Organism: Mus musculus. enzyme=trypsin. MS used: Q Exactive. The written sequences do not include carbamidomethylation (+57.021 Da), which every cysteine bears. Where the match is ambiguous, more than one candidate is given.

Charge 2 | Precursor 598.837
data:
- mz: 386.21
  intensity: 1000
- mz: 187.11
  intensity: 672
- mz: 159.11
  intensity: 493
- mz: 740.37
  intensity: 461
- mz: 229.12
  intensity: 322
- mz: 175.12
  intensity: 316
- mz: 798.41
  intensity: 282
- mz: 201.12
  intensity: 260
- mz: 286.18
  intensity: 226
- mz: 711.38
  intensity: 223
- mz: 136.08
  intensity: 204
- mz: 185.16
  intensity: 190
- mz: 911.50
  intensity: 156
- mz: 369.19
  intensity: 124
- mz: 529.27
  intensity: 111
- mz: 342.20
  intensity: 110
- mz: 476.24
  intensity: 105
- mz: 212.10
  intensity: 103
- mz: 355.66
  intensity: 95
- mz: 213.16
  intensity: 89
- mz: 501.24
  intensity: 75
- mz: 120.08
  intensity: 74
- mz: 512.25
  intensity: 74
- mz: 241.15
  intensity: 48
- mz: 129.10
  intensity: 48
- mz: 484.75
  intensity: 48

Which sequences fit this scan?
SVVISPLDPNR
Chance of being right: 99%
Close rivals: none in contention

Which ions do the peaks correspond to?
{"y(1)": 175.12, "y(3)": 386.21, "y(4)": 501.24, "y(6)": 711.38, "y(7)": 798.41, "y(8)": 911.50, "b(2)": 187.11, "b(3)": 286.18, "y(3)-NH3": 369.19, "a(2)": 159.11, "internal VI-CO": 185.16, "internal IS": 201.12, "internal PN": 212.10, "internal VI": 213.16, "internal LD": 229.12}

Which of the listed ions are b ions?
b2 and b3.

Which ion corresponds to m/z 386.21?
At m/z 386.21 the ion is y(3), which denotes the last 3 residues (PNR), charge 1+.

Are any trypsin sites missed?
None.

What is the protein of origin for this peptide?
Tenascin XB (Tnxb, A0A5F8MPH8), residues 1439 to 1449 (not unique: other genes encoding it, 1).